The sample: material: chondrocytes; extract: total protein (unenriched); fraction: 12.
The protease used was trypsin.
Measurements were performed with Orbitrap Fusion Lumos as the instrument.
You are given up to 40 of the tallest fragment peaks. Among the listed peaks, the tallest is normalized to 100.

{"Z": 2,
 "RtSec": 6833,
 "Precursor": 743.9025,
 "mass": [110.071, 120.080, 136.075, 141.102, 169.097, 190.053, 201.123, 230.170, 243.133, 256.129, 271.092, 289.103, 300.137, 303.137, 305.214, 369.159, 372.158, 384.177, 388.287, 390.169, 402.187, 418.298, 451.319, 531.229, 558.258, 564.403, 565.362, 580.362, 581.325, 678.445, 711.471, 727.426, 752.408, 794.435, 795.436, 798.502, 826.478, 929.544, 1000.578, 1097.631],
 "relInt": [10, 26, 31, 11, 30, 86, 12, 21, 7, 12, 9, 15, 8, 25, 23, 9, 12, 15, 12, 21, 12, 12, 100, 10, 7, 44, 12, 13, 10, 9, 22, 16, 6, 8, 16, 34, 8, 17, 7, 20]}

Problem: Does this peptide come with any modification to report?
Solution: Yes. Mods: acetylation on the N-terminus, oxidation on M1 and a TMTpro tag on K10.

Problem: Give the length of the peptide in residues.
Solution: Its length is 10 residues.

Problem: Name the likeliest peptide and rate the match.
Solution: [Acetyl]-M[Oxidation]LSPAMSFLK[TMTpro] (99%)

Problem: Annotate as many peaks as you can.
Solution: 120.08 (imm F), 141.10 (internal-PA-CO), 169.10 (internal-PA), 190.05 (b1), 201.12 (internal-LS), 256.13 (internal-SPA), 300.14 (internal-PAM), 303.14 (b2), 305.21 (intact tag), 372.16 (b3-H2O), 390.17 (b3), 451.32 (y1), 558.26 (b5), 564.40 (y2), 711.47 (y3), 798.50 (y4), 929.54 (y5), 1000.58 (y6), 1097.63 (y7)

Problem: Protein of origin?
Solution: Methylosome subunit pICln (Icln, P97506), residues 1 to 10 (shared; other genes: 1).

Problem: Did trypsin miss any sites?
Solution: No.